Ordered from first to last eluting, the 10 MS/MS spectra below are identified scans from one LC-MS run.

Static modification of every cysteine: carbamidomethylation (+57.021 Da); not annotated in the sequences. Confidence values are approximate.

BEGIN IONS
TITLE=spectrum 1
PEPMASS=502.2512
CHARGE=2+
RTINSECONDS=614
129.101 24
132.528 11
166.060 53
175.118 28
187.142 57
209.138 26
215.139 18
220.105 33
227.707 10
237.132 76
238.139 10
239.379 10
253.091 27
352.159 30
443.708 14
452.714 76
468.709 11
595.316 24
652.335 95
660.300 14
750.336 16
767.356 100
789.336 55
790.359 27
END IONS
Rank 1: VHDGPPPER
Match confidence: 99%
Close rivals: none found
PTMs: none; Share of listed intensity explained: 61%; Order not shown by the fragments: P5-E8
Fragment matches: 175.118 (y1); 209.138 (a2); 237.132 (b2); 253.091 (int(HD)); 352.159 (b3); 443.708 (y8-H2O^2+); 452.714 (y8^2+); 595.316 (y5); 652.335 (y6); 750.336 (y7-NH3); 767.356 (y7)

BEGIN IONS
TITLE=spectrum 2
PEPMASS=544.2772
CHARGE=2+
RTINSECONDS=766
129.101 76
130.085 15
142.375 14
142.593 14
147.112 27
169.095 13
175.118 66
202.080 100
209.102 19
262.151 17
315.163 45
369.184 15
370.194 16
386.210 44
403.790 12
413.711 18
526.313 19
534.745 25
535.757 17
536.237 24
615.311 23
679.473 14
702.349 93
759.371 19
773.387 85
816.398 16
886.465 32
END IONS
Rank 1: SNLASTQPNR
Match confidence: 99%
Close rivals: none found
PTMs: none; Share of listed intensity explained: 59%; Order not shown by the fragments: S1-N2, A4-S5, T6-Q7, P8-N9
Fragment matches: 175.118 (y1); 202.080 (b2); 315.163 (b3); 369.184 (y3-NH3); 386.210 (y3); 535.757 (prec-NH3^2+); 615.311 (y5); 702.349 (b7); 773.387 (y7); 886.465 (y8)

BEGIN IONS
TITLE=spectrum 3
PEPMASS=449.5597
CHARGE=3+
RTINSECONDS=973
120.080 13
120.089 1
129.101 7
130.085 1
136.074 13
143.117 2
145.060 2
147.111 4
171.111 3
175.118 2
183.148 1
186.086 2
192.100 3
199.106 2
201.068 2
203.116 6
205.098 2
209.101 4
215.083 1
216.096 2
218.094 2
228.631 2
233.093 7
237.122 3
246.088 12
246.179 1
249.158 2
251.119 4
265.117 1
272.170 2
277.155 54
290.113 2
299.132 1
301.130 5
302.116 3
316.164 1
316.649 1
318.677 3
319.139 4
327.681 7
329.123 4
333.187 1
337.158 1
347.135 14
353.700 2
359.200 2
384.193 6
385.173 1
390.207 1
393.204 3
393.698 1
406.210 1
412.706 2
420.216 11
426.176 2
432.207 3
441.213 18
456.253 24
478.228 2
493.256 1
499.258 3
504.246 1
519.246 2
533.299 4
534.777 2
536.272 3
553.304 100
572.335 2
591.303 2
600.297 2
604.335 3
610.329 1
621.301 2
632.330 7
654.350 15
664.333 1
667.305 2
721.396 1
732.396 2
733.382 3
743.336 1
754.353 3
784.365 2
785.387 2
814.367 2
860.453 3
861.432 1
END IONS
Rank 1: FMAHQQAISSAR
Match confidence: 90%
Close rivals: none found
PTMs: none; Share of listed intensity explained: 12%; Order not shown by the fragments: S10-A11
Fragment matches: 120.080 (imm F); 175.118 (y1); 251.119 (a2); 299.132 (b5-H2O^2+); 316.164 (y3-NH3); 333.187 (y3); 420.216 (y4); 499.258 (y9^2+); 533.299 (y5); 534.777 (y10^2+); 600.297 (y11^2+); 604.335 (y6); 732.396 (y7); 814.367 (b7); 860.453 (y8)

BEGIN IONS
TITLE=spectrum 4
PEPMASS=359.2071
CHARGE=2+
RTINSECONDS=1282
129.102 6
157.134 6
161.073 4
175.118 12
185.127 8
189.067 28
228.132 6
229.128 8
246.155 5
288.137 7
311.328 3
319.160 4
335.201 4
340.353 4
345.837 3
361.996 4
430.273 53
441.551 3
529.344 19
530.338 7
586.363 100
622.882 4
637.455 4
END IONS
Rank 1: MGVALAR
Match confidence: 95%
Close rivals: none found
PTMs: none; Share of listed intensity explained: 85%; Order not shown by the fragments: A4-L5
Fragment matches: 157.134 (int(AL-CO)); 161.073 (a2); 175.118 (y1); 185.127 (int(AL)); 189.067 (b2); 228.132 (int(GVA)); 229.128 (y2-NH3); 246.155 (y2); 288.137 (b3); 430.273 (y4); 529.344 (y5); 586.363 (y6)

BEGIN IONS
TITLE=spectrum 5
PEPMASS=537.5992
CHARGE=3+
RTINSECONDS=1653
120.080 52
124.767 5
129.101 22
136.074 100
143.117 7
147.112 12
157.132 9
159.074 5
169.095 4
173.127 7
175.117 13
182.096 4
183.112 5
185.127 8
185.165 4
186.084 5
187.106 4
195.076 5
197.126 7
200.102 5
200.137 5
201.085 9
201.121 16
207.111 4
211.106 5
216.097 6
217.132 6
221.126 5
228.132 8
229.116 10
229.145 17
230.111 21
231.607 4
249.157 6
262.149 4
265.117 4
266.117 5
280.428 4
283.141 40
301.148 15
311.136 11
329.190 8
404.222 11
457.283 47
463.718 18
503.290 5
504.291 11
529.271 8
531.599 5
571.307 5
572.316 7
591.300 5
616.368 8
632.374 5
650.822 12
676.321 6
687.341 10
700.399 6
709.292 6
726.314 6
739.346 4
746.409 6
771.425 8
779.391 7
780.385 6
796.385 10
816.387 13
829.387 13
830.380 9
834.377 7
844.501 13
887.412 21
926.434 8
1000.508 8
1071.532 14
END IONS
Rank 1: YFTQALAEDDPGRK
Match confidence: 99%
Close rivals: none found
PTMs: none; Share of listed intensity explained: 53%; Order not shown by the fragments: Y1-F2, T3-Q4, A5-L6, A7-E8, P11-R13
Fragment matches: 120.080 (imm F); 129.101 (y1-H2O); 136.074 (imm Y); 147.112 (y1); 157.132 (int(AL-CO)); 185.127 (int(AL)); 200.102 (int(QA)); 201.085 (int(AE)); 229.145 (y4^2+); 230.111 (int(TQ)); 283.141 (a2); 301.148 (int(TQA)); 311.136 (b2); 457.283 (y4); 572.316 (y5); 591.300 (y11-H2O^2+); 650.822 (y12^2+); 687.341 (y6); 887.412 (y8); 1071.532 (y10)

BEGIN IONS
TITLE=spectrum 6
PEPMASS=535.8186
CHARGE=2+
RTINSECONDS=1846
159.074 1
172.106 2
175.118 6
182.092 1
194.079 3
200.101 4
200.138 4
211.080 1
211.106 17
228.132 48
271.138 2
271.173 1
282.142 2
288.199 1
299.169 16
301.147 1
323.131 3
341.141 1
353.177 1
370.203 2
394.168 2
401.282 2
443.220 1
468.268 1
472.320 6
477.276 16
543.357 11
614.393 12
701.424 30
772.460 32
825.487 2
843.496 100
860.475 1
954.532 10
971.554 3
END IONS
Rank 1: VQAASAAALLR
Match confidence: 99%
Close rivals: none found
PTMs: none; Share of listed intensity explained: 96%; Order not shown by the fragments: none
Fragment matches: 159.074 (int(AS)); 172.106 (int(QA-CO)); 175.118 (y1); 200.101 (int(QA)); 200.138 (a2); 211.106 (b2-NH3); 228.132 (b2); 271.138 (int(QAA)); 271.173 (a3); 282.142 (b3-NH3); 288.199 (y2); 299.169 (b3); 301.147 (int(AASA)); 353.177 (b4-NH3); 370.203 (b4); 401.282 (y3); 472.320 (y4); 477.276 (y10-H2O^2+); 543.357 (y5); 614.393 (y6); 701.424 (y7); 772.460 (y8); 825.487 (y9-H2O); 843.496 (y9); 954.532 (y10-NH3); 971.554 (y10)

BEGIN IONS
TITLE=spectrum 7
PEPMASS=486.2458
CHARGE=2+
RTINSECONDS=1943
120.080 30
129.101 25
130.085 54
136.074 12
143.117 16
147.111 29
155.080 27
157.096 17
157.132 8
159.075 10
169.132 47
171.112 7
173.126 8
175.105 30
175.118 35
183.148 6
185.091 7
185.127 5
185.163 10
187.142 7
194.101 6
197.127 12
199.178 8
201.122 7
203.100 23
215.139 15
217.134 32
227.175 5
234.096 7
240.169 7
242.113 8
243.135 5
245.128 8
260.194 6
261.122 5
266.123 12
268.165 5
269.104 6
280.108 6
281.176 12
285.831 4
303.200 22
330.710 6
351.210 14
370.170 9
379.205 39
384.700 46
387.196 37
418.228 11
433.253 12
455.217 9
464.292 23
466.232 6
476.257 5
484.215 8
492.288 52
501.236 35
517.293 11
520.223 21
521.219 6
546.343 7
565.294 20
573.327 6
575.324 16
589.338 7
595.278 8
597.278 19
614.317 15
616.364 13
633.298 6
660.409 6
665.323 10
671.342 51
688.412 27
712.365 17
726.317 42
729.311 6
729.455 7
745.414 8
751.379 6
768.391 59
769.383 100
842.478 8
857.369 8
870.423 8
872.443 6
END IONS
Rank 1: TTGFFDGVK
Match confidence: 99%
Close rivals: none found
PTMs: none; Share of listed intensity explained: 30%; Order not shown by the fragments: none
Fragment matches: 120.080 (imm F); 129.101 (y1-H2O); 130.085 (y1-NH3); 147.111 (y1); 175.105 (a2); 185.091 (b2-H2O); 203.100 (b2); 242.113 (b3-H2O); 303.200 (y3); 418.228 (y4); 565.294 (y5); 712.365 (y6); 726.317 (b7); 751.379 (y7-H2O); 769.383 (y7); 870.423 (y8)
Likely interfering peptide: IGAHIPVPGINPDR, 3+, precursor 485.94. Ions: 171.112 (b2); 175.118 (y1); 379.205 (b4); 387.196 (y3); 492.288 (b5); 501.236 (y4); 589.338 (b6); 614.317 (y5); 671.342 (y6); 688.412 (b7); 768.391 (y7); 842.478 (b9)

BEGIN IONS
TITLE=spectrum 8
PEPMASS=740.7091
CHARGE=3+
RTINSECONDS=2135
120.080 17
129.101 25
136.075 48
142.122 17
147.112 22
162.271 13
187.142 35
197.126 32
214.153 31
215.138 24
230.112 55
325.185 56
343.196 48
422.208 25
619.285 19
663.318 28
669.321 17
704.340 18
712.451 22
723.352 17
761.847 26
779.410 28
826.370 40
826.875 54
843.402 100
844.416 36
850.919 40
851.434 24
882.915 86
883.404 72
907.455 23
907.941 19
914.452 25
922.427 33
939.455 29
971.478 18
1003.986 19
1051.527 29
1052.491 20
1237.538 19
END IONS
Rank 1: LTQILEDAVGEHAPPM(ox)VNNR
Match confidence: 99%
Close rivals: none found
PTMs: oxidation on M16; Share of listed intensity explained: 60%; Order not shown by the fragments: L1-T2, A8-V9, G10-H12, P14-R20
Fragment matches: 187.142 (a2); 197.126 (b2-H2O); 215.138 (b2); 230.112 (int(TQ)); 325.185 (b3-H2O); 343.196 (b3); 422.208 (y7^2+); 619.285 (y11^2+); 669.321 (y18^3+); 704.340 (y13^2+); 761.847 (y14^2+); 779.410 (y7-CH4SO); 826.370 (y15^2+); 826.875 (y15^2+ iso1); 843.402 (y7); 850.919 (b16-H2O^2+); 882.915 (y16^2+); 907.455 (y17-CH4SO^2+); 914.452 (y8); 939.455 (y17^2+)

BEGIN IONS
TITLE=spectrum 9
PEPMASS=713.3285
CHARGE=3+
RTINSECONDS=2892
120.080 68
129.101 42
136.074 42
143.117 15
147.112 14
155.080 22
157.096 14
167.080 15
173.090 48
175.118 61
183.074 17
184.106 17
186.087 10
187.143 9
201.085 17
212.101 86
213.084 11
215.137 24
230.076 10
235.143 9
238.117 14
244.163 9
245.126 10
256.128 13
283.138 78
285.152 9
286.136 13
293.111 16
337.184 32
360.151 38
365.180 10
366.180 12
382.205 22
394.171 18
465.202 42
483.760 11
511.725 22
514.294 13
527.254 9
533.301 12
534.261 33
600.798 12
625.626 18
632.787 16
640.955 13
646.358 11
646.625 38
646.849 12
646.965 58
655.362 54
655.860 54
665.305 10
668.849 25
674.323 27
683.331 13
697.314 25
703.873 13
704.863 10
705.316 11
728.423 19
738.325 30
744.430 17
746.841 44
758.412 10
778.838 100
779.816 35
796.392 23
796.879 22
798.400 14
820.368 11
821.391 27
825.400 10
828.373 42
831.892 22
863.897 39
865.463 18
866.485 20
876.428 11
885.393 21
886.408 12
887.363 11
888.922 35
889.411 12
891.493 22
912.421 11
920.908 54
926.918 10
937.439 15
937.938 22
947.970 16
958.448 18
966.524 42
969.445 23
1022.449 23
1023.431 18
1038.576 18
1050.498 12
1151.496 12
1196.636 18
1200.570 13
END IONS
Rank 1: EAPNAVYELEHFGM(ox)PFDR
Match confidence: 99%
Close rivals: none found
PTMs: oxidation on M14; Share of listed intensity explained: 51%; Order not shown by the fragments: E1-A2, G13-M14, P15-D17
Fragment matches: 120.080 (imm F); 136.074 (imm Y); 173.090 (a2); 175.118 (y1); 183.074 (b2-H2O); 201.085 (b2); 283.138 (int(APN)); 285.152 (int(NAV)); 360.151 (int(PFD)); 382.205 (int(PNAV)); 394.171 (b4-H2O); 465.202 (b5-H2O); 511.725 (y8^2+); 527.254 (int(LEHF)); 534.261 (y4); 632.787 (y10^2+); 646.625 (y16^3+); 646.965 (y16^3+ iso1); 674.323 (y6-CH4SO); 697.314 (y11^2+); 738.325 (y6); 746.841 (y12-CH4SO^2+); 778.838 (y12^2+); 821.391 (y7-CH4SO); 828.373 (y13^2+); 831.892 (y14-CH4SO^2+); 863.897 (y14^2+); 885.393 (y7); 912.421 (y15-NH3^2+); 920.908 (y15^2+); 937.439 (y16-CH4SO^2+); 937.938 (y16-CH4SO^2+ iso1); 958.448 (y8-CH4SO); 969.445 (y16^2+); 1022.449 (y8); 1151.496 (y9); 1200.570 (y10-CH4SO)

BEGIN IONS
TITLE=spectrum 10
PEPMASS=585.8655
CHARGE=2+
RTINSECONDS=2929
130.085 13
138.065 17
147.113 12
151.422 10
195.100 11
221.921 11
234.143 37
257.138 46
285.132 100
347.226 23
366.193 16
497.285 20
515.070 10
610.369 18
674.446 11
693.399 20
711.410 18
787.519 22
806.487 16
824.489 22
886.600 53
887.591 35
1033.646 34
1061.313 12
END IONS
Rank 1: HFVLLTLLSK
Match confidence: 99%
Close rivals: none found
PTMs: none; Share of listed intensity explained: 82%; Order not shown by the fragments: none
Fragment matches: 130.085 (y1-NH3); 147.113 (y1); 234.143 (y2); 257.138 (a2); 285.132 (b2); 347.226 (y3); 366.193 (b3-H2O); 497.285 (b4); 610.369 (b5); 674.446 (y6); 693.399 (b6-H2O); 711.410 (b6); 787.519 (y7); 806.487 (b7-H2O); 824.489 (b7); 886.600 (y8); 1033.646 (y9)

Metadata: The protease used was trypsin. Measured on Orbitrap Exploris 480 (HCD).